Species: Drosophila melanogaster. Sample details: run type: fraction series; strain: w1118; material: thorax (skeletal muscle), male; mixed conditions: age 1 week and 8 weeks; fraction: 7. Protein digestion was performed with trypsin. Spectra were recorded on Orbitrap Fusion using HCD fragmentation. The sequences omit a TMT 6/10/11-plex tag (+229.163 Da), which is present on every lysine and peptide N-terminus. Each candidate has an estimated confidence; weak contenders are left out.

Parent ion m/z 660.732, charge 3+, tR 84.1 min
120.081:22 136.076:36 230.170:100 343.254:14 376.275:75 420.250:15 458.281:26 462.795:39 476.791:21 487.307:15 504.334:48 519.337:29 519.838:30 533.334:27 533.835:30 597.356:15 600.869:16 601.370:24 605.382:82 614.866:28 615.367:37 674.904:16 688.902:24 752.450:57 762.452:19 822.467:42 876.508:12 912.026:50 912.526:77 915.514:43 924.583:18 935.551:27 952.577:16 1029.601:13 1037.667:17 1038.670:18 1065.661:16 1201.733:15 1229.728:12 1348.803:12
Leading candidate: IDRPAGIIYFTQK, 0.90
Protein match: GH11341p (Rpn5, Q9V3Z4)
Protein positions: 447-459
Protein's organism: Drosophila melanogaster
Order not shown by the fragments: R3-G6
Peak labels:
- imm F, 120.08
- imm Y, 136.08
- cleaved tag, 230.17
- b1, 343.25
- y1, 376.28
- b6^2, 420.25
- b2, 458.28
- b7^2, 476.79
- y2-NH3, 487.31
- y2, 504.33
- b8^2, 533.33
- b8^2 M+1, 533.84
- b3-NH3, 597.36
- y3, 605.38
- b9^2, 614.87
- b9^2 M+1, 615.37
- y4, 752.45
- b6-NH3, 822.47
- y5, 915.51
- a7, 924.58
- b7-NH3, 935.55
- b7, 952.58
- a8, 1037.67
- a8 M+1, 1038.67
- b8, 1065.66